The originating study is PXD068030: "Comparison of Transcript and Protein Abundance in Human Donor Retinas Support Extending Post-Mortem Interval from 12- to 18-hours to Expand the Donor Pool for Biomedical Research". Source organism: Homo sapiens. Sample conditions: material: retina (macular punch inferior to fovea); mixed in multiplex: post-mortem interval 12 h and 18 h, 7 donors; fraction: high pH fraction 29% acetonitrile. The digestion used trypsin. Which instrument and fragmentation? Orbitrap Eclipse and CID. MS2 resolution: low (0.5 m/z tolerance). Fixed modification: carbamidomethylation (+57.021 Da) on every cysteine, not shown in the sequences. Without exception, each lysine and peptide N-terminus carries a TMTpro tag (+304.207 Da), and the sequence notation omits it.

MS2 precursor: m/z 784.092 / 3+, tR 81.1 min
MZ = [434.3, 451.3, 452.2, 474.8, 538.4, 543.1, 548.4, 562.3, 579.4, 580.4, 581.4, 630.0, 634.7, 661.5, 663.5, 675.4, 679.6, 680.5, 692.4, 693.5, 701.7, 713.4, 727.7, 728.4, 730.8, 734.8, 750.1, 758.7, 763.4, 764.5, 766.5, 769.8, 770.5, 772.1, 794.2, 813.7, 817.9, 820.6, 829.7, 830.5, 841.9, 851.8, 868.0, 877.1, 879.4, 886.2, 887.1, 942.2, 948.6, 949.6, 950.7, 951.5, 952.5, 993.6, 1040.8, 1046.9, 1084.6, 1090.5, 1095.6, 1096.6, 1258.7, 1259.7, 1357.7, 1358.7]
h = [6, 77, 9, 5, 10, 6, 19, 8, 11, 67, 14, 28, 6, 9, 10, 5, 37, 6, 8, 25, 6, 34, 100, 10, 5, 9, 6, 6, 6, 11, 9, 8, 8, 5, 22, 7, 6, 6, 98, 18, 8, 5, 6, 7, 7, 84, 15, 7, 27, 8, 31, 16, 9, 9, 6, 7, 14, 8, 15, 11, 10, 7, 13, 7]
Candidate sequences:
1. MQVEGVFYVNDALEK (secure, 99%)
Modified residues: only the fixed ones; Molecular formula: C94[13C]14H170N20[15N]4O31S; Calculated monoisotopic mass: 2349.2536 Da; Matched intensity: 72%; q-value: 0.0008; Organism: Homo sapiens; Peptide ends: one end was not made by the enzyme
Peak assignments: 451.3: y1, 580.4: y2, 693.5: y3, 764.5: y4, 879.4: y5, 993.6: y6, 663.5: b3, 948.6: b6, 1095.6: b7, 548.4: b7^2, 1258.7: b8, 630.0: b8^2, 1357.7: b9, 679.6: b9^2, 794.2: b11^2, 829.7: b12^2, 886.2: b13^2, 950.7: b14^2, 434.3: y1-NH3, 562.3: y2-H2O, 675.4: y3-H2O, 727.7: b10-H2O^2, 820.6: b12-H2O^2, 877.1: b13-H2O^2, 452.2: y1 M+1, 581.4: y2 M+1, 949.6: b6 M+1, 1096.6: b7 M+1, 1259.7: b8 M+1, 1358.7: b9 M+1